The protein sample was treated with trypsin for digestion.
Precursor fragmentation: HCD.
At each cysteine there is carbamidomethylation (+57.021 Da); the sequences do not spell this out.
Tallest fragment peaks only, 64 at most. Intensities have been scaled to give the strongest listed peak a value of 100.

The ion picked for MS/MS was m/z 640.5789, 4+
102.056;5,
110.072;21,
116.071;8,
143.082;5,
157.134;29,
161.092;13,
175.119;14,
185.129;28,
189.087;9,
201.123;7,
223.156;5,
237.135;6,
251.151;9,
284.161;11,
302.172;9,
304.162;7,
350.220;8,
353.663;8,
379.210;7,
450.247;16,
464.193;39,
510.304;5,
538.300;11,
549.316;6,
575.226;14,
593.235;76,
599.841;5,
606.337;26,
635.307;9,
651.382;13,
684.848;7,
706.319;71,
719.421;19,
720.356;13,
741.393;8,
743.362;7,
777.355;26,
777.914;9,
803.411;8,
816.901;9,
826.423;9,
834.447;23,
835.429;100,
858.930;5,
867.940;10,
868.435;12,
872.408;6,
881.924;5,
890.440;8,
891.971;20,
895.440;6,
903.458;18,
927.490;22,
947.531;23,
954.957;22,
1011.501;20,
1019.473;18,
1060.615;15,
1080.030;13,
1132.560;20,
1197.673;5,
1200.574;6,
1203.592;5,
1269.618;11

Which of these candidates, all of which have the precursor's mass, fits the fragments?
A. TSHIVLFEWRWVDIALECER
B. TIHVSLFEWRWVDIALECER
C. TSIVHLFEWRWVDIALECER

Choice C (TSIVHLFEWRWVDIALECER). b and y ions matched: 18 for A, 17 for B and 21 for C.

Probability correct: 0.99
Fragment matches: 102.06 -> imm. E, 110.07 -> imm. H, 157.13 -> internal IA-28, 161.09 -> a2, 175.12 -> y1, 185.13 -> internal IA, 189.09 -> b2, 201.12 -> internal SI, 223.16 -> internal HL-28, 237.14 -> internal VH, 251.15 -> internal HL, 284.16 -> b3-18, 302.17 -> b3, 304.16 -> y2, 350.22 -> internal IVH, 353.66 -> y5^2+, 464.19 -> y3, 510.30 -> a5, 538.30 -> b5, 575.23 -> y4-18, 593.24 -> y4, 651.38 -> b6, 706.32 -> y5, 720.36 -> y16^3+, 777.36 -> y6, 777.91 -> b12^2+, 816.90 -> y12^2+, 826.42 -> b13-18^2+, 835.43 -> b13^2+, 890.44 -> y7, 891.97 -> b14^2+, 927.49 -> b8, 954.96 -> y14^2+, 1011.50 -> y15^2+, 1080.03 -> y16^2+